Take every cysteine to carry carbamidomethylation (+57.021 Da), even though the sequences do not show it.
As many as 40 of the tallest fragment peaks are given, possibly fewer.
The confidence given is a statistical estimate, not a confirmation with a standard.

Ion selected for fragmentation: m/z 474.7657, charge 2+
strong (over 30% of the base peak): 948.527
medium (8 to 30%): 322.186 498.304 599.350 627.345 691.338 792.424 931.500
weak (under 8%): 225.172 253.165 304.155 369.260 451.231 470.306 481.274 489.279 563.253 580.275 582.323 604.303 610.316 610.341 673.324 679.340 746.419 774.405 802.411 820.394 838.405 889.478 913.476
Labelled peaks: 322.19 y2, 451.23 y3, 580.28 y4, 679.34 y5, 792.42 y6, 369.26 b3, 498.30 b4, 627.35 b5, 774.41 b6, 253.17 b2-NH3, 481.27 b4-NH3, 610.32 b5-NH3, 470.31 a4, 599.35 a5, 746.42 a6, 948.53 parent
Proposed peptide: RLVEEFR
Est. probability: 0.99
Chemical formula: C42H69N13O12; Calculated monoisotopic mass: 947.5189 Da; Precursor mass error: -2.1 ppm; Explained intensity: 74%; Bonds covered: 6 of 6; From protein: Delta-aminolevulinic acid dehydratase (CCNA_01409, A0A0H3C809); Location: 269-275; Organism: Caulobacter vibrioides

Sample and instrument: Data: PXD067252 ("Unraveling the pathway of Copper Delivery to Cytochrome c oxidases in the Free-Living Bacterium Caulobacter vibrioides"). The sample was sourced from Caulobacter vibrioides NA1000. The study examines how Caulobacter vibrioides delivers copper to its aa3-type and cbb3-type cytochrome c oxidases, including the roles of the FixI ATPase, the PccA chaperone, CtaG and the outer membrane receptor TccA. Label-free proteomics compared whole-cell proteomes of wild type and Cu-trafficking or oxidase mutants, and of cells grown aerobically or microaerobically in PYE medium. Recorded for this sample: strain: NA1000; material: whole cells. For digestion, trypsin was used. Data were collected on timsTOF Pro.